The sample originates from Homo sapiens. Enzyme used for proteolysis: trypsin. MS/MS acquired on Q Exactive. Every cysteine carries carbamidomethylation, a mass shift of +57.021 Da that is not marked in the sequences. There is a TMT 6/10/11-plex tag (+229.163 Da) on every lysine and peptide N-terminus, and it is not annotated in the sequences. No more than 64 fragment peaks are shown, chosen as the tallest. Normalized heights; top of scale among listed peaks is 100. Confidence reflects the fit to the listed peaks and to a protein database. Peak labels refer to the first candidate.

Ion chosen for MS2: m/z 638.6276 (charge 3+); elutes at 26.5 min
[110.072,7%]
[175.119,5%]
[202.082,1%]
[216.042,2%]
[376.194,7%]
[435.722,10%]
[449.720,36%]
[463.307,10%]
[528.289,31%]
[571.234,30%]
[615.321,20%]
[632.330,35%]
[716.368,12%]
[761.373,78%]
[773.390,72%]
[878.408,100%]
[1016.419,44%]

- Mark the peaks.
  y1 at 175.12 | y5 at 528.29 | y6 at 615.32 | y7 at 716.37 | y8 at 773.39 | y9 at 1016.42 | b3 at 632.33 | b4 at 761.37 | b5++ at 449.72 | b6++ at 571.23 | H immonium at 110.07 | Y(ph) immonium at 216.04

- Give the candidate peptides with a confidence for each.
  CLEEHY(+79.97)GTSPGQAR
Match probability: 0.90

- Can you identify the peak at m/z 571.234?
  Assignment for m/z 571.234: b6++, i.e. the first 6 residues (CLEEHY), charge 2+.

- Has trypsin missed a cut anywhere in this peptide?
  Count: 0.

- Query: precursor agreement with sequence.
  Since the calculated m/z is 638.6187, the error works out to +14.0 ppm.